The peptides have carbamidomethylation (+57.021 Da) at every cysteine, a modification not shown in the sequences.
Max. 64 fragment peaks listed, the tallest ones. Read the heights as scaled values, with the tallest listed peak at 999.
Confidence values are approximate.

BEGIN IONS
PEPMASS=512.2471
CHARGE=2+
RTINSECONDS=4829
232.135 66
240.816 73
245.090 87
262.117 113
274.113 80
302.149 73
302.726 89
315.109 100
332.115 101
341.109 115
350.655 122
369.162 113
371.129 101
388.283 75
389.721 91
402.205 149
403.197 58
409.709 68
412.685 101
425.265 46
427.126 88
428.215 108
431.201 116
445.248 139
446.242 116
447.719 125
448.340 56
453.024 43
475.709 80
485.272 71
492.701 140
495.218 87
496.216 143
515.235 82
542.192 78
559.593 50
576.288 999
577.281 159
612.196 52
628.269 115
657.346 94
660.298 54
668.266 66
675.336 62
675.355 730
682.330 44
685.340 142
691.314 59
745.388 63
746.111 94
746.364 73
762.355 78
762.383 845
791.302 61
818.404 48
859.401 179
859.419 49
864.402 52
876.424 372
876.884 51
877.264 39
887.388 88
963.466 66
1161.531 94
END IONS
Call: FNSVMNVGR
Assignment confidence: 0.99
Calculated mass: 1022.4967 Da | Share of listed intensity explained: 46% | Backbone bonds with an ion: 6 of 8 | Peptide ends: one end was not made by the enzyme | Order taken from the database: N6-V7, G8-R9
Ion assignments:
232.135: y(2)
445.248: y(4)
576.288: y(5)
675.355: y(6)
762.383: y(7)
876.424: y(8)
262.117: b(2)
428.215: y(4)-NH3
859.401: y(8)-NH3
245.090: b(2)-NH3
332.115: b(3)-NH3

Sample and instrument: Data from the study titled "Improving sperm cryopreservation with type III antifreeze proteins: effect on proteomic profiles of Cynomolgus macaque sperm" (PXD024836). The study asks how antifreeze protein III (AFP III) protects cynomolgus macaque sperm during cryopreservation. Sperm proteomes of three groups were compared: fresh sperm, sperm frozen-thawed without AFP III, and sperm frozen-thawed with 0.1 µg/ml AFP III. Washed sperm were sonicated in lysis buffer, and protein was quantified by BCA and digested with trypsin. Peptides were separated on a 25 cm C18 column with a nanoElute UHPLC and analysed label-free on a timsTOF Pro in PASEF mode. Experimental condition: organism: Macaca fascicularis; material: sperm. Digestion protease: trypsin. Measurements were performed with timsTOF Pro as the instrument.